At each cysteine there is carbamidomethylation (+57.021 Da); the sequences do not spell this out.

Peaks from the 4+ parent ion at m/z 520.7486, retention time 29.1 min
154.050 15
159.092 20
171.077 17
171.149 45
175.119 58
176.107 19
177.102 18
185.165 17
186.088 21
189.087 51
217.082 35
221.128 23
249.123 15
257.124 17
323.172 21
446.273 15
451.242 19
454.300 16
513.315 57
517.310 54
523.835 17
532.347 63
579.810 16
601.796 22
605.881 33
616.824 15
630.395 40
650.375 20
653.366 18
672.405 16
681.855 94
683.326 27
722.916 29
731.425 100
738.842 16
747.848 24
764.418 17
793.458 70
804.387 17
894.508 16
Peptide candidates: {"SEAGQIEYWDHNHPQLR": "99%"}
Modified residues: none
Formula: C91H130N28O29
Calculated mass: 2078.9559 Da
Precursor mass error: +4.5 ppm
Bond coverage: 10 of 16
Measured neutral mass: 2078.965 Da
Fragment annotation: {"W immonium": 159.092, "y1": 175.119, "a2": 189.087, "b2": 217.082, "internal AGQ": 257.124, "y7^2": 451.242, "y4": 513.315, "y9^2": 601.796, "y5": 650.375, "y10^2": 683.326, "y11-H2O^2": 738.842, "y11^2": 747.848, "y6": 764.418, "y12^2": 804.387}

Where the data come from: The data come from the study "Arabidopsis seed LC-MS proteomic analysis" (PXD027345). organism=Arabidopsis thaliana. Sample conditions: strain: Columbia-0; material: germinating seeds; genotype: wild type; extract: total protein, chloroform/methanol precipitation, tryptic digest. The sample was digested using trypsin. Peptides were fragmented with HCD and the spectra were recorded on Q Exactive HF.